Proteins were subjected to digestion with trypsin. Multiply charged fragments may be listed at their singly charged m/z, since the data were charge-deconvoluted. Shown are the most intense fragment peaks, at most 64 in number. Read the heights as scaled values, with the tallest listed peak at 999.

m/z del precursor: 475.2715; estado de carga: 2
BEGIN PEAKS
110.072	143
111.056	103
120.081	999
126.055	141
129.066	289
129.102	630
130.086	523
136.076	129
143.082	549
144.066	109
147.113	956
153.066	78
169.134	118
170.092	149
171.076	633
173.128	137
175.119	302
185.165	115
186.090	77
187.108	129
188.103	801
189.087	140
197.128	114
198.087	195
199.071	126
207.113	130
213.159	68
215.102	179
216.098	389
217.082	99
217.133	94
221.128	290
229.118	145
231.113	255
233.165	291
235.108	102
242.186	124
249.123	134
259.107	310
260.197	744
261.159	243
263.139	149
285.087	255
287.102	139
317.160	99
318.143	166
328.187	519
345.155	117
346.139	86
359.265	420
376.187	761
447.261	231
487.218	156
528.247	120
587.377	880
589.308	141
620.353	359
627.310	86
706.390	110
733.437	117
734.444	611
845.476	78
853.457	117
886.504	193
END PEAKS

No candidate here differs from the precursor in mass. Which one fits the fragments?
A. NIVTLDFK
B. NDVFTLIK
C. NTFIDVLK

C, namely NTFIDVLK. b and y ions with a match: 1 for A, 2 for B and 6 for C.

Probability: 0.99
Labelled peaks:
- 120.081: imm F
- 129.102: y1-H2O+
- 130.086: y1-NH3+
- 147.113: y1+
- 188.103: a2+
- 198.087: b2-H2O+
- 199.071: b2-NH3+
- 216.098: b2+
- 242.186: y2-H2O+
- 260.197: y2+
- 328.187: int IDV
- 345.155: b3-H2O+
- 346.139: b3-NH3+
- 359.265: y3+
- 376.187: int FID
- 587.377: y5+
- 734.444: y6+